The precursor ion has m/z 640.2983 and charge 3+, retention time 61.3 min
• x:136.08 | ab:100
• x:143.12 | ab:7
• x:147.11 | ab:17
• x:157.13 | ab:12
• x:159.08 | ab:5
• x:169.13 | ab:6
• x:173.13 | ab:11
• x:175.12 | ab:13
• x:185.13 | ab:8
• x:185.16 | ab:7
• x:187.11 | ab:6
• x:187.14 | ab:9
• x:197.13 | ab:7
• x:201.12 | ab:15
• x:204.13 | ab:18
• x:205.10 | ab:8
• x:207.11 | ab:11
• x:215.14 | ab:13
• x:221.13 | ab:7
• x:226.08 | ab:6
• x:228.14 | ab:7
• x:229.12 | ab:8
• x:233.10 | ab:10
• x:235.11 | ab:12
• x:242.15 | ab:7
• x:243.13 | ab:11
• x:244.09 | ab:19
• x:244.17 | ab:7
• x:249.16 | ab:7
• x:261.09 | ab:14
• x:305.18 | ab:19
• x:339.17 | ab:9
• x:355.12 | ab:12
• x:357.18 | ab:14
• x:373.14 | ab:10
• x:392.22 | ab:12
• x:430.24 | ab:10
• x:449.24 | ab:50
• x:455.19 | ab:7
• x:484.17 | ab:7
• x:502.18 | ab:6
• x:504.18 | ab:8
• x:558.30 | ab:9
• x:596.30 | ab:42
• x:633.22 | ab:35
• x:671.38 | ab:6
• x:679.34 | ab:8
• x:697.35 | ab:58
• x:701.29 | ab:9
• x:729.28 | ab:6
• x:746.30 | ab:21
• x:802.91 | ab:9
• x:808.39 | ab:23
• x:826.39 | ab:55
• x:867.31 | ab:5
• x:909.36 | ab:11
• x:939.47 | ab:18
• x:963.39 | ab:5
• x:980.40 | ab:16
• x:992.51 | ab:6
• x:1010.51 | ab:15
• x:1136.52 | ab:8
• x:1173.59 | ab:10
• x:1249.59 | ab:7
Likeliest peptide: MEENEIYAIETFGSTGK
Confidence: 99%
Modifications: none | Chemical formula: C83H127N19O31S | Calculated mass: 1917.8666 Da | Mass error: +3.4 ppm | Intensity explained: 79% | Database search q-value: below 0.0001 | Neutral mass: 1917.873 Da | Order not fixed by the main ion series: M1-E2, E3-N4
Interpreted peaks:
• x:136.08 | ab:100 | ion:immonium Y
• x:143.12 | ab:7 | ion:?
• x:147.11 | ab:17 | ion:y1
• x:157.13 | ab:12 | ion:int(AI-CO)
• x:159.08 | ab:5 | ion:int(TG)
• x:169.13 | ab:6 | ion:?
• x:173.13 | ab:11 | ion:?
• x:175.12 | ab:13 | ion:?
• x:185.13 | ab:8 | ion:int(AI)
• x:185.16 | ab:7 | ion:?
• x:187.11 | ab:6 | ion:y2-NH3
• x:187.14 | ab:9 | ion:?
• x:197.13 | ab:7 | ion:?
• x:201.12 | ab:15 | ion:?
• x:204.13 | ab:18 | ion:y2
• x:205.10 | ab:8 | ion:int(FG)
• x:207.11 | ab:11 | ion:int(YA-CO)
• x:215.14 | ab:13 | ion:int(EI-CO)
• x:221.13 | ab:7 | ion:?
• x:226.08 | ab:6 | ion:int(EN-H2O)
• x:228.14 | ab:7 | ion:?
• x:229.12 | ab:8 | ion:?
• x:233.10 | ab:10 | ion:a2
• x:235.11 | ab:12 | ion:int(YA)
• x:242.15 | ab:7 | ion:?
• x:243.13 | ab:11 | ion:int(EI)
• x:244.09 | ab:19 | ion:int(EN)
• x:244.17 | ab:7 | ion:?
• x:249.16 | ab:7 | ion:?
• x:261.09 | ab:14 | ion:b2
• x:305.18 | ab:19 | ion:y3
• x:339.17 | ab:9 | ion:int(NEI-H2O)
• x:355.12 | ab:12 | ion:int(EEN-H2O)
• x:357.18 | ab:14 | ion:int(NEI)
• x:373.14 | ab:10 | ion:int(EEN)
• x:392.22 | ab:12 | ion:y4
• x:430.24 | ab:10 | ion:?
• x:449.24 | ab:50 | ion:y5
• x:455.19 | ab:7 | ion:?
• x:484.17 | ab:7 | ion:?
• x:502.18 | ab:6 | ion:int(EENE)
• x:504.18 | ab:8 | ion:b4
• x:558.30 | ab:9 | ion:?
• x:596.30 | ab:42 | ion:y6
• x:633.22 | ab:35 | ion:b5
• x:671.38 | ab:6 | ion:?
• x:679.34 | ab:8 | ion:y7-H2O
• x:697.35 | ab:58 | ion:y7
• x:701.29 | ab:9 | ion:?
• x:729.28 | ab:6 | ion:b6-NH3
• x:746.30 | ab:21 | ion:b6
• x:802.91 | ab:9 | ion:?
• x:808.39 | ab:23 | ion:y8-H2O
• x:826.39 | ab:55 | ion:y8
• x:867.31 | ab:5 | ion:?
• x:909.36 | ab:11 | ion:b7
• x:939.47 | ab:18 | ion:y9
• x:963.39 | ab:5 | ion:b8-NH3
• x:980.40 | ab:16 | ion:b8
• x:992.51 | ab:6 | ion:y10-H2O
• x:1010.51 | ab:15 | ion:y10
• x:1136.52 | ab:8 | ion:?
• x:1173.59 | ab:10 | ion:y11
• x:1249.59 | ab:7 | ion:?

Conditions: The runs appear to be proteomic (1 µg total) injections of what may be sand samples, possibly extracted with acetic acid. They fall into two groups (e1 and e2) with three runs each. The sample was digested using trypsin. Fragmentation = HCD.